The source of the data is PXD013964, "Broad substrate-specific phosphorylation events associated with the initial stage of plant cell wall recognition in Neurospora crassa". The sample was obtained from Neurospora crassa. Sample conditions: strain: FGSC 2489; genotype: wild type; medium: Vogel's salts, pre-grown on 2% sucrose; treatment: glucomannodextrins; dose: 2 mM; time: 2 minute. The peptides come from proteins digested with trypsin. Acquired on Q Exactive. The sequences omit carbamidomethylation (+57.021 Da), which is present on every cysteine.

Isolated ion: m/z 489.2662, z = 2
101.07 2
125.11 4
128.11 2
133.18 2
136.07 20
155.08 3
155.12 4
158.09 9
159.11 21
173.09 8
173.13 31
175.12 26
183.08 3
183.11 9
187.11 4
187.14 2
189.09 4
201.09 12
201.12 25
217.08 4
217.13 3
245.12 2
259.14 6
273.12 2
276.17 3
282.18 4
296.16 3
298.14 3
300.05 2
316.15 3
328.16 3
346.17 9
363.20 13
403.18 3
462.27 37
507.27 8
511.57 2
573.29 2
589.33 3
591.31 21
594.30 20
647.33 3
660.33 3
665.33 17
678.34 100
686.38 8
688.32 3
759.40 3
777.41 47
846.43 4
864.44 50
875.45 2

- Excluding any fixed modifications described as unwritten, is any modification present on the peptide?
  No, none to report.

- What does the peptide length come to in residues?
  9 residues.

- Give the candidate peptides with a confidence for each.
  * LSVSEVSTR - 0.99

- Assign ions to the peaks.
  - 158.09: y1-NH3+
- 159.11: int(SV-CO)
- 173.13: a2+
- 175.12: y1+
- 183.11: b2-H2O+
- 187.11: int(SV)
- 189.09: int(ST)
- 201.12: b2+
- 217.08: int(SE)
- 259.14: y2-NH3+
- 276.17: y2+
- 282.18: b3-H2O+
- 296.16: y5++
- 298.14: int(VSE-H2O)
- 316.15: int(VSE)
- 346.17: y3-NH3+
- 363.20: y3+
- 403.18: int(SVSE)
- 462.27: y4+
- 573.29: y5-H2O+
- 591.31: y5+
- 660.33: y6-H2O+
- 678.34: y6+
- 759.40: y7-H2O+
- 777.41: y7+
- 846.43: y8-H2O+
- 864.44: y8+

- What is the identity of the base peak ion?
  Assignment for m/z 678.34: y6+, i.e. the last 6 residues (SEVSTR), charge 1+.

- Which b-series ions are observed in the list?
  b2.

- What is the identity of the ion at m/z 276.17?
  The m/z 276.17 peak is y2+, meaning the last 2 residues (TR), charge 1+.

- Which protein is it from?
  Chaperone dnaK (NCU00692, Q7SHW2), residues 123 to 131.